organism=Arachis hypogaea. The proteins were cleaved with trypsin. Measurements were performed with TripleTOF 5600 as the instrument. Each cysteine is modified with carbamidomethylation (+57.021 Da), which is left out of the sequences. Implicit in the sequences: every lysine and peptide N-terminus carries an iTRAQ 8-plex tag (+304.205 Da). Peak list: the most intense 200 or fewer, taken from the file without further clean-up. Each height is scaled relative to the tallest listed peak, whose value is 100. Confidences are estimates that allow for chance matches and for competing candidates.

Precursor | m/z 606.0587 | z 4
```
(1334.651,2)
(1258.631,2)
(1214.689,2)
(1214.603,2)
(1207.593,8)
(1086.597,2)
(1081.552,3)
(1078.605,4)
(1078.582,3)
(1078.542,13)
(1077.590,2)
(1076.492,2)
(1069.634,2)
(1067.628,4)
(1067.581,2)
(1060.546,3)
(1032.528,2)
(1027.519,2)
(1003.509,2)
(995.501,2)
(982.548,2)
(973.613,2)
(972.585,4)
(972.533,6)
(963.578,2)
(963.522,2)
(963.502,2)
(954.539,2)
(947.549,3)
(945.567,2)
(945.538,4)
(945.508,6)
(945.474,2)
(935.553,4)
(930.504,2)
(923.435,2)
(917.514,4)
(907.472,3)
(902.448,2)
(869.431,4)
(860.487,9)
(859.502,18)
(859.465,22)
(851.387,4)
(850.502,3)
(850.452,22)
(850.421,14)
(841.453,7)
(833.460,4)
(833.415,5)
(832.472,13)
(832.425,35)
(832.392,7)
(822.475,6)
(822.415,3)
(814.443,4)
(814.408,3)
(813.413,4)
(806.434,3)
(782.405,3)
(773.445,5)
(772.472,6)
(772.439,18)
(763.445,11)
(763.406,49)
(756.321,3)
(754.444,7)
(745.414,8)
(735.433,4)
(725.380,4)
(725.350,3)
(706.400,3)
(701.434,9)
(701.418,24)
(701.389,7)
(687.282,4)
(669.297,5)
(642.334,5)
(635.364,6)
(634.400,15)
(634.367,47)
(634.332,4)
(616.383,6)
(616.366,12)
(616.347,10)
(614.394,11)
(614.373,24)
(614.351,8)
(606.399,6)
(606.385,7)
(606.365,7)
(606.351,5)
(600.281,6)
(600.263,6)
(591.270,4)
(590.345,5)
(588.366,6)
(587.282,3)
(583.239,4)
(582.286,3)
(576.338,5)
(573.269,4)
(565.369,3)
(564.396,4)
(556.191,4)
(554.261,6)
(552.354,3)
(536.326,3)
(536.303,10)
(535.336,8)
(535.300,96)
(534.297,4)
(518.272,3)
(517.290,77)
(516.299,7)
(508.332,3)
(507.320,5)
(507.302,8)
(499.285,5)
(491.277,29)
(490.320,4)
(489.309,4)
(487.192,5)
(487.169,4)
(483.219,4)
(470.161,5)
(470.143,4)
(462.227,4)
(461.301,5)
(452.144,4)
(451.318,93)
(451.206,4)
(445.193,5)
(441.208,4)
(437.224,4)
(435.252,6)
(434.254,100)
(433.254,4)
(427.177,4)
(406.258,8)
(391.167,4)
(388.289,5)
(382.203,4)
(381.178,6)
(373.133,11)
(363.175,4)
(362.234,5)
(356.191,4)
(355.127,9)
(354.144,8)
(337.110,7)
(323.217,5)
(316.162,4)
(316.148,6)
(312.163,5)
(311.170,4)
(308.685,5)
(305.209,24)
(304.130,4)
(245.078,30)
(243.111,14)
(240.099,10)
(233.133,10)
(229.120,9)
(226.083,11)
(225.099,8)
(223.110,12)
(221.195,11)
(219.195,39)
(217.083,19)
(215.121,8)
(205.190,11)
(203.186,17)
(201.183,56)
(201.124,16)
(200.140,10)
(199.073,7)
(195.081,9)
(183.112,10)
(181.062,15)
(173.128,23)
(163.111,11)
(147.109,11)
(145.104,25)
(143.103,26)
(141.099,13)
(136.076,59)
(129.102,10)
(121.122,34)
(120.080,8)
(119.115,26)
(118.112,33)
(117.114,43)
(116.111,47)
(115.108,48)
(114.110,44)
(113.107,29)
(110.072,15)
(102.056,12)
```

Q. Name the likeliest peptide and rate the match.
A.
* ETVESIDEQNLSASYK (confident, 99%)

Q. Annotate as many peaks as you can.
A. 434.25: b1; 535.30: b2; 451.32: y1; 517.29: b2-H2O; 136.08: immonium Y; 763.41: b4; 115.11: reporter ion; 634.37: b3; 116.11: reporter ion; 114.11: reporter ion; 117.11: reporter ion; 832.43: b5-H2O; 121.12: reporter ion; 118.11: reporter ion; 245.08: internal DE; 113.11: reporter ion; 119.12: reporter ion; 701.42: y3; 614.37: y2; 305.21: whole tag; 173.13: internal TV-CO; 859.47: y5; 850.45: b5; 217.08: internal ES; 772.44: y4; 201.12: internal TV; 1078.54: b7; 616.37: b3-H2O; 102.06: immonium E; 373.13: internal DEQ; 183.11: internal TV-H2O; 536.30: b2 13C; 406.26: a1; 1207.59: b8; 745.41: b4-H2O; 507.30: a2; 754.44: y4-H2O; 841.45: y5-H2O; 316.15: internal VES; 945.51: b6-H2O; 773.45: y4 13C; 445.19: internal ESID; 356.19: internal QNL; 1060.55: b7-H2O; 963.52: b6; 1086.60: y7; 954.54: y6-H2O

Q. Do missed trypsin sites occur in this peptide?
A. It has none.